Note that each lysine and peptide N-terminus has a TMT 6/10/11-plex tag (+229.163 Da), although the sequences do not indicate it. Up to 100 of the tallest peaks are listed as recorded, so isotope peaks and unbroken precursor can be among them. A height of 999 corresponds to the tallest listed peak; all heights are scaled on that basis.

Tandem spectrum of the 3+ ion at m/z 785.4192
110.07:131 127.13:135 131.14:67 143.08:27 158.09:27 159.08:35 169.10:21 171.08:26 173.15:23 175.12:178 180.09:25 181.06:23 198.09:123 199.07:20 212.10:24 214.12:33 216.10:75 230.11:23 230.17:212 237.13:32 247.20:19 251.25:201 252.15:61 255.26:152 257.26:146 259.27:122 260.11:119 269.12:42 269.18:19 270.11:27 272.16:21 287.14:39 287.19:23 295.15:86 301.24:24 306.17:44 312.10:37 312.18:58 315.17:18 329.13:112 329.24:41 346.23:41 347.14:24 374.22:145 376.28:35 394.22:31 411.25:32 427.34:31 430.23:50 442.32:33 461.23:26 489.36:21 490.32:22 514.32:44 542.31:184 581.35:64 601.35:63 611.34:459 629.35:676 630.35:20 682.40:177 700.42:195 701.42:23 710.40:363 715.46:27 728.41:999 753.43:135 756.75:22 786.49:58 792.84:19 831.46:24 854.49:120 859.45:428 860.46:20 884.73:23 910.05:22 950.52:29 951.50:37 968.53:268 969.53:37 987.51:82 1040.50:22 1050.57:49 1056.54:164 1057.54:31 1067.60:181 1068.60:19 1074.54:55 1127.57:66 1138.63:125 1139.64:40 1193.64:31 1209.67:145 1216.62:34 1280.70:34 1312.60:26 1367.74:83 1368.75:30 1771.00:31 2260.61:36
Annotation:
175.12	y1 +R
312.18	y2 +H
411.25	y3 +V
581.35	y5 +GL
682.40	y6 +T
753.43	y7 +A
854.49	y8 +T
968.53	y9 +N
1067.60	y10 +V
1138.63	y11 +A
1209.67	y12 +A
1280.70	y13 +A
1367.74	y14 +S
287.19	b1 +G
374.22	b2 +S
542.31	b4 +PA
629.35	b5 +S
728.41	b6 +V
859.45	b7 +M
987.51	b8 +Q
1074.54	b9 +S
1216.62	b11 +AA
158.09	y1-NH3
295.15	y2-NH3
394.22	y3-NH3
950.52	y9-H2O
951.50	y9-NH3
1050.57	y10-NH3
611.34	b5-H2O
710.40	b6-H2O
1056.54	b9-H2O
1127.57	b10-H2O
346.23	a2
514.32	a4
601.35	a5
700.42	a6
831.46	a7
143.08	internal-AA
159.08	internal-AS
169.10	internal-PA
198.09	internal-QS-H2O
212.10	internal-SAA-H2O
214.12	internal-VN
216.10	internal-QS
230.11	internal-SAA
237.13	internal-VH
260.11	internal-MQ
269.12	internal-QSA-H2O
272.16	internal-TGL
287.14	internal-QSA
315.17	internal-VNT
329.13	internal-MQS-H2O
347.14	internal-MQS
110.07	imm(H)
230.17	intact tag
127.13	tag reporter
131.14	tag reporter
630.35	b5 M+1
701.42	a6 M+1
860.46	b7 M+1
969.53	y9 M+1
1057.54	b9-H2O M+1
1068.60	y10 M+1
1139.64	y11 M+1
1368.75	y14 M+1
Sequence: GSPASVMQSAAAVNTATGLVHR
Confidence in the match: 0.99
Close rivals: none
Mods: only the fixed ones | Calculated mass: 2353.2375 Da | Error: -0.7 ppm | Matched intensity: 83% | Backbone bonds with an ion: 19 of 21 | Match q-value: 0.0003 | Source protein: SMP domain-containing protein (KIW84_061670, A0A9D4W6B4) | Species: Pisum sativum | Precursor neutral mass: 2353.236 Da

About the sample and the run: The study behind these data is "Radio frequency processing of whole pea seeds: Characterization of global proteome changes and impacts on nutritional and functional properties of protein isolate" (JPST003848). The sample was prepared from Lathyrus oleraceus subsp. oleraceus. Recorded for this sample: material: seed protein isolate. Protease used: trypsin. Which instrument? Q Exactive.